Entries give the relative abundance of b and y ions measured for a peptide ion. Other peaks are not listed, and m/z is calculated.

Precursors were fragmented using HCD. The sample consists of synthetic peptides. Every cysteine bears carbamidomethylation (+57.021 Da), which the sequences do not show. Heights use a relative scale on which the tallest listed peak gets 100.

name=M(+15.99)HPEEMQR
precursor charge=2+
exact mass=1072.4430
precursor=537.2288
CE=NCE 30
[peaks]
175.119; 4.7 y1
285.102; 33.6 b2
303.178; 0.9 y2
395.182; 3.1 y6^2
434.218; 1.4 y3
463.711; 3.1 y7^2
563.261; 2.7 y4
692.303; 3.8 y5
789.356; 100.0 y6

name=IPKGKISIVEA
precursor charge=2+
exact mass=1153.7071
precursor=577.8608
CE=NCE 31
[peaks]
211.144; 11.9 b2
219.098; 25.6 y2
521.319; 100.0 y10^2
524.355; 22.4 b5
724.472; 33.4 b7
816.483; 34.7 y8
837.556; 28.8 b8
936.624; 26.5 b9
944.578; 36.0 y9
1041.630; 21.0 y10

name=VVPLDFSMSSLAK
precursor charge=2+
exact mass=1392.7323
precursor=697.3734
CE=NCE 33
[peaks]
147.113; 9.5 y1
199.144; 17.8 b2
218.150; 9.3 y2
296.197; 2.3 b3
331.234; 4.2 y3
418.266; 6.1 y4
435.723; 0.7 y8^2
505.298; 9.9 y5
549.779; 0.5 y10^2
598.305; 100.0 y11^2
636.339; 10.4 y6
647.839; 2.2 y12^2
723.371; 25.1 y7
870.439; 24.4 y8
985.466; 77.2 y9
1098.550; 27.7 y10
1195.603; 33.1 y11

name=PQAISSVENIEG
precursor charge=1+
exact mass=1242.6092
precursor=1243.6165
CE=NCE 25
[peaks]
226.119; 4.3 b2
297.156; 18.7 b3
410.240; 31.3 b4
497.272; 18.5 b5
561.251; 1.9 y5
584.304; 10.9 b6
683.372; 20.7 b7
747.352; 1.6 y7
812.415; 36.3 b8
834.384; 8.8 y8
926.458; 51.1 b9
947.468; 3.8 y9
1018.505; 4.2 y10
1039.542; 100.0 b10
1168.584; 43.3 b11

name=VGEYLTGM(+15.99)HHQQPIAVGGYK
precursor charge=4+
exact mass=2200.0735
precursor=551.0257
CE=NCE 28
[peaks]
147.113; 5.9 y1
157.097; 14.8 b2
262.147; 2.0 y5^2
286.140; 5.5 b3
297.666; 0.8 y6^2
310.176; 1.9 y2
367.198; 2.2 y3
402.734; 12.1 y8^2
424.219; 17.2 y4
449.203; 1.7 b4
466.547; 15.6 b12^3
498.898; 2.3 b13^3
513.589; 1.1 y14^3
523.287; 13.3 y5
530.793; 1.6 y10^2
536.593; 1.6 b14^3
547.272; 9.2 y15^3
560.272; 1.5 b15^3
562.287; 1.6 b5
571.258; 1.5 b10^2
584.966; 12.8 y16^3
594.325; 37.5 y6
599.322; 2.7 y11^2
635.288; 1.5 b11^2
639.321; 24.3 y17^3
667.852; 3.5 y12^2
682.335; 12.9 y18^3
699.317; 25.2 b12^2
701.342; 100.0 y19^3
707.409; 3.7 y7
741.370; 7.2 y13^2
747.843; 3.1 b13^2
769.880; 15.3 y14^2
804.461; 14.5 y8
820.404; 25.4 y15^2
839.904; 6.2 b15^2
876.946; 9.5 y16^2
932.520; 1.7 y9
958.478; 4.3 y17^2